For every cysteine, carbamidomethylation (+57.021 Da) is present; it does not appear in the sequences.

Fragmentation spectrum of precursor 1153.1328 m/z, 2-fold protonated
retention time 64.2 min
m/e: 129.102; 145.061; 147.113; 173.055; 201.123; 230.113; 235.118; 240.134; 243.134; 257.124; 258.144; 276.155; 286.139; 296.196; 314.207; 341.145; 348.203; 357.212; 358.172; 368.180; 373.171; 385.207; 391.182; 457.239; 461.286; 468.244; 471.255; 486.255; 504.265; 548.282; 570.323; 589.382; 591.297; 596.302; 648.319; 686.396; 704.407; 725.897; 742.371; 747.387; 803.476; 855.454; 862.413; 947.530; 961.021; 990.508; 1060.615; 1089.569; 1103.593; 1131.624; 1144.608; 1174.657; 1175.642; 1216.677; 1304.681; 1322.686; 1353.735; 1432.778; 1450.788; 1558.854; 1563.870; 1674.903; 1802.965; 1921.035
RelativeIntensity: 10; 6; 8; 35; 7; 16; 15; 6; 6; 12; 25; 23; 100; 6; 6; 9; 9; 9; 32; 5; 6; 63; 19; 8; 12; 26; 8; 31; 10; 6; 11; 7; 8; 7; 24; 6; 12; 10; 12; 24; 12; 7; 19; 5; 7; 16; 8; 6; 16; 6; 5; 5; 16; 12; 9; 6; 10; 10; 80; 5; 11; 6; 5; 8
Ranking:
- [Carbamyl]-ELVTQQLPHLLKDVGSLDEK (99%)
Formula: C101H169N27O34
Theoretical neutral mass: 2304.2325 Da
Mass error: +8.0 ppm
Matched intensity: 88%
Bonds covered: 18 of 19
Protein: Protein S100-A13 (S100A13, Q99584)
Position in protein: 40-59
Organism: Homo sapiens
Observed mass: 2304.251 Da
Residues the ladder does not order: none
Annotated peaks:
ion	m/z
y1	147.113
y2	276.155
y3	391.182
y4	504.265
y5	591.297
y6	648.319
y7	747.387
y8	862.413
y9	990.508
y10	1103.593
y11	1216.677
y12	1353.735
y13	1450.788
y13(2+)	725.897
y14	1563.870
y17	1921.035
y17(2+)	961.021
b1	173.055
b2	286.139
b3	385.207
b4	486.255
b6	742.371
b7	855.454
b9	1089.569
b13	1558.854
y1-H2O	129.102
y3-H2O	373.171
y13-H2O	1432.778
y15-NH3	1674.903
y16-NH3	1802.965
b4-H2O	468.244
b5-H2O	596.302
a1	145.061
a2	258.144
a3	357.212
precursor-NH3(2+)	1144.608
int VT	201.123
int TQ	230.113
int PH	235.118
int QQ	257.124
int LVT-H2O	296.196
int LVT	314.207
int LPH	348.203
int TQQ	358.172
int VTQQ	457.239
int LPHL	461.286
int TQQL	471.255
int PHLLK	589.382
int PHLLKD	704.407

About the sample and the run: The sample is from Homo sapiens. Sample conditions: clinical group: histologically normal; time: fetal; material: testis; extract: basic reversed-phase peptide fractionation; method: basic reversed-phase fractionation, LTQ Orbitrap Elite; fraction: 25. Enzyme: trypsin. Precursor fragmentation: HCD.